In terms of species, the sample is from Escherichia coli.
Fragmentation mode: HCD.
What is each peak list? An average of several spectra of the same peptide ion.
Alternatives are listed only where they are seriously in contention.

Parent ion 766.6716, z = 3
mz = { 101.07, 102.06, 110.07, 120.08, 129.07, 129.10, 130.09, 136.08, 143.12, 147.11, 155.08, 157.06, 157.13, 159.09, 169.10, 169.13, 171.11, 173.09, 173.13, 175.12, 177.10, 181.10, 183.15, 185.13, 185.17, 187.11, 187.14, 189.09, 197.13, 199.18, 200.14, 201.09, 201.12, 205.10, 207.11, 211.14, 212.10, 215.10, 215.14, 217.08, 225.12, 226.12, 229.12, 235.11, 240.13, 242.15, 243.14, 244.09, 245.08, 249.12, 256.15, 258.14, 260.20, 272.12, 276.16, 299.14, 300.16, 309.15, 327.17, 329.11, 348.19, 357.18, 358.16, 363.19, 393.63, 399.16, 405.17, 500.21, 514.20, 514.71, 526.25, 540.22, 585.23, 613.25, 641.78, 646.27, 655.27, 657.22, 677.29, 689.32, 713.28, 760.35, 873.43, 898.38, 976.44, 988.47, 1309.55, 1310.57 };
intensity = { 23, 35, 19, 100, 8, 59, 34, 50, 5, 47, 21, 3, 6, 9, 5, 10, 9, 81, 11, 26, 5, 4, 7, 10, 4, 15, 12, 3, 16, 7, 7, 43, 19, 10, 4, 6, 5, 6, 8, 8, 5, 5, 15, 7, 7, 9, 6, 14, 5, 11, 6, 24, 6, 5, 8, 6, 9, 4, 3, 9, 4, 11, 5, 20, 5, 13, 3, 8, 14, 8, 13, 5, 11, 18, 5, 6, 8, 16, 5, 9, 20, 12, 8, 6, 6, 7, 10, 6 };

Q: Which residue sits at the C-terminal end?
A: Lysine (K)

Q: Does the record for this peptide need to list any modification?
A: Yes, this peptide carries a potassium ion in place of a proton on D6.

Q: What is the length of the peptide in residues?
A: Residues: 19.

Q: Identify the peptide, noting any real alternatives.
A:
  AEFGVDELQPWDIAYYSEK, carrying a potassium ion in place of a proton (+37.956 Da) at an undetermined site (confidence 99%)

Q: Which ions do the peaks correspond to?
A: 101.07 immonium Q, 102.06 immonium E, 120.08 immonium F, 129.10 y1-18, 130.09 y1-17, 136.08 immonium Y, 147.11 y1, 157.13 internal IA-28, 159.09 immonium W, 173.09 a2, 177.10 internal FG-28, 185.13 internal IA, 189.09 internal SE-28, 201.09 b2, 201.12 internal DI-28, 205.10 internal FG, 207.11 internal AY-28, 215.14 internal EL-28, 217.08 internal SE, 225.12 internal EL-18, 226.12 internal QP, 229.12 internal DI, 235.11 internal AY, 242.15 internal LQ, 243.14 internal EL, 258.14 y2-18, 276.16 y2, 300.16 internal DIA, 348.19 internal IAY, 363.19 y3, 399.16 internal PWD, 405.17 b4, 526.25 y4, 657.22 b6, 689.32 y5, 760.35 y6, 873.43 y7, 988.47 y8

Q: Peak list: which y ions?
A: y1, y2, y3, y4, y5, y6, y7 and y8.

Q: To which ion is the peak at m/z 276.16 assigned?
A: Ion: y2. m/z: 276.16. Corresponds to the last 2 residues (EK), charge 1+.

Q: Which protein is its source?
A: Oligopeptidase A (prlC, P27298), residues 322 to 340.

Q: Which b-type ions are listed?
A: b2, b4 and b6.